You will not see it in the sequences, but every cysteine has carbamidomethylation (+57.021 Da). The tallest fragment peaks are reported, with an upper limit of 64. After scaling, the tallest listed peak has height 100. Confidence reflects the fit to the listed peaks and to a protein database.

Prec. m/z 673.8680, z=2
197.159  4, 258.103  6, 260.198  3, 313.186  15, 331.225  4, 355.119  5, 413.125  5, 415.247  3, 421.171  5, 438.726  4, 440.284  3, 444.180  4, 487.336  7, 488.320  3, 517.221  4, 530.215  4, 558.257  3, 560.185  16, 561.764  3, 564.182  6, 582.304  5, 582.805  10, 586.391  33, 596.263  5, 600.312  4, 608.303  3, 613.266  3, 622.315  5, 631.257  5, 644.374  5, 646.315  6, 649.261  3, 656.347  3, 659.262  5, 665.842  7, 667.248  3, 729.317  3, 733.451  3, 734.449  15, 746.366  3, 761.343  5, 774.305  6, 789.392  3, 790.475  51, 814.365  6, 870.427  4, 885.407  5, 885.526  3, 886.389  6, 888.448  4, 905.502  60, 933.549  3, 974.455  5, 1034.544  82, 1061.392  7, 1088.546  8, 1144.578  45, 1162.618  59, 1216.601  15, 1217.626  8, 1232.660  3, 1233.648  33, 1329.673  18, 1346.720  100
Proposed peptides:
1. IAQEDGFVNLIK - 0.99
Theoretical neutral mass: 1345.7242 Da
Mass error: -2.0 ppm
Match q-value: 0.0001
Organism: Periconia digitata
Precursor neutral mass: 1345.721 Da
Order not fixed by the main ion series: V8-N9, I11-K12
Peak labels:
ion	m/z
y2	260.198
b3	313.186
internal-VNLI	440.284
y5	586.391
b6-H2O	596.263
y6	733.451
b7	761.343
y7	790.475
y8	905.502
b9	974.455
y9	1034.544
y10-H2O	1144.578
y10	1162.618
y11-NH3	1216.601
y11	1233.648
parent	1346.720

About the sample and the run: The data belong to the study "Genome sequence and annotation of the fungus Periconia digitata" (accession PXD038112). Species sampled: Periconia digitata. Experimental condition: strain: Y3 (CNCM I-4278); material: mycelium. Digestion of the proteins employed trypsin. Data acquired on timsTOF Pro.